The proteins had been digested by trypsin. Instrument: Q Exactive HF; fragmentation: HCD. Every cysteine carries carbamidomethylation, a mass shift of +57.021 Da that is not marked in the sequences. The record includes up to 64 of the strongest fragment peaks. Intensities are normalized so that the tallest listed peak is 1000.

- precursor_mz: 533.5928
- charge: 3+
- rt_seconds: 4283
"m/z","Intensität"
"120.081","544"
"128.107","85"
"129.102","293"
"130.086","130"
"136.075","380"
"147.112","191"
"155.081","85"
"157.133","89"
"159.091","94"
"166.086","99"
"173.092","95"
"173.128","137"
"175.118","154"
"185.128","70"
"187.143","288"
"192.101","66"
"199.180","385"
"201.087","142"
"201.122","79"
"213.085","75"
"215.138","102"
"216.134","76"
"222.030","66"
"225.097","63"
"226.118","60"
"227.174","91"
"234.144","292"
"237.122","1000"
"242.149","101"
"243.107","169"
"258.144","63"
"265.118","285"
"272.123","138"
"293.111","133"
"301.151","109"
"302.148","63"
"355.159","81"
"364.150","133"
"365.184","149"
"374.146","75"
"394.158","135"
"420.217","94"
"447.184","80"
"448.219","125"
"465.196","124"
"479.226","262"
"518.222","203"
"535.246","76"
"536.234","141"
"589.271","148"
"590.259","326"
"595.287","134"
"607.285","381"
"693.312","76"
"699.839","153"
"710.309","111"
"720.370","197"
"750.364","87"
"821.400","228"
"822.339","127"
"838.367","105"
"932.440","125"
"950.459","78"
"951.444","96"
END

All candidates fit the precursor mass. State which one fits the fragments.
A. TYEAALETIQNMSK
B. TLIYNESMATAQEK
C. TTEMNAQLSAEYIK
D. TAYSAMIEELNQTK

A, peptide TYEAALETIQNMSK.

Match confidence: 99%
Fragment assignments: y1 147.112 | y2 234.144 | y3 365.184 | y4 479.226 | y5 607.285 | y6 720.370 | y8 950.459 | b2 265.118 | b3 394.158 | b4 465.196 | b5 536.234 | y1-H2O 129.102 | y1-NH3 130.086 | y2-H2O 216.134 | y5-H2O 589.271 | y5-NH3 590.259 | y8-H2O 932.440 | b4-H2O 447.184 | b5-H2O 518.222 | a2 237.122 | internal AL-CO 157.133 | internal EA-CO 173.092 | internal AL 185.128 | internal TI-CO 187.143 | internal EA 201.087 | internal TI 215.138 | internal IQ 242.149 | internal QN 243.107 | internal EAA 272.123 | internal YE 293.111 | internal YEA 364.150 | internal QNM 374.146 | immonium Y 136.075